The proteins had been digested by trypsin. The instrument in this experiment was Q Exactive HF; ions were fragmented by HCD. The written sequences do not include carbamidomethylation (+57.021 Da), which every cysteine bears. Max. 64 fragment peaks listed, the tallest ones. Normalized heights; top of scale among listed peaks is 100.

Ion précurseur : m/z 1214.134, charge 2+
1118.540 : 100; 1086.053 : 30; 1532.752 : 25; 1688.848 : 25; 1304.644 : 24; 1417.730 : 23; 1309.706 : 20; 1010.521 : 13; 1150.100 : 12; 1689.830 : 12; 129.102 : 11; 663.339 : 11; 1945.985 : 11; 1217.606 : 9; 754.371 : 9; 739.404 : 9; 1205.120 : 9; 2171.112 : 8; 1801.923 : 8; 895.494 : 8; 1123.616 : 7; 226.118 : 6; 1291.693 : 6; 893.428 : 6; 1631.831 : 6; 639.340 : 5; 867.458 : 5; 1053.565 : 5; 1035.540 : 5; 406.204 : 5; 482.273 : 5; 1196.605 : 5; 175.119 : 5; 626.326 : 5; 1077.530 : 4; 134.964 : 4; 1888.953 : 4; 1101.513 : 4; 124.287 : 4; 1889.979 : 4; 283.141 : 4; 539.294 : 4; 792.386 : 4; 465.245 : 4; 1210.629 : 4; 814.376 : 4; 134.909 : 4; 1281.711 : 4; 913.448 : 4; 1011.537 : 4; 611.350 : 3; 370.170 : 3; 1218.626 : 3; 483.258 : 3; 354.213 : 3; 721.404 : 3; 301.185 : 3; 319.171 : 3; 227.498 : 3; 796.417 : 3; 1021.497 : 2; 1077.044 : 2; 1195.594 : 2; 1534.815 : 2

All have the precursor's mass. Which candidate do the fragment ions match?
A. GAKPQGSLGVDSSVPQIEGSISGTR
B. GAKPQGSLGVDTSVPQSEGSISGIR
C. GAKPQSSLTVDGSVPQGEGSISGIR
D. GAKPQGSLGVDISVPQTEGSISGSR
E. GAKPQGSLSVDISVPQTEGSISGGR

Candidate D: GAKPQGSLGVDISVPQTEGSISGSR.

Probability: 0.99
What each peak is: y1 = 175.119 | internal PQ = 226.118 | internal PQG = 283.141 | y3 = 319.171 | b4 = 354.213 | internal PQGS = 370.170 | y4 = 406.204 | b5-NH3 = 465.245 | b5 = 482.273 | internal PQGSL = 483.258 | b6 = 539.294 | b7 = 626.326 | y7 = 663.339 | b8-H2O = 721.404 | b8 = 739.404 | y8 = 792.386 | b9 = 796.417 | y9 = 893.428 | b10 = 895.494 | b11 = 1010.521 | b21²⁺ = 1011.537 | y10 = 1021.497 | y22-H2O²⁺ = 1077.044 | y22-NH3²⁺ = 1077.530 | y22²⁺ = 1086.053 | y11-NH3 = 1101.513 | y11 = 1118.540 | b12 = 1123.616 | y23²⁺ = 1150.100 | parent-H2O²⁺ = 1205.120 | b13 = 1210.629 | y12 = 1217.606 | a14 = 1281.711 | b14-H2O = 1291.693 | y13 = 1304.644 | b14 = 1309.706 | y14 = 1417.730 | y15 = 1532.752 | b16 = 1534.815 | y16 = 1631.831 | y17 = 1688.848 | y18 = 1801.923 | y19 = 1888.953 | y20 = 1945.985 | y22 = 2171.112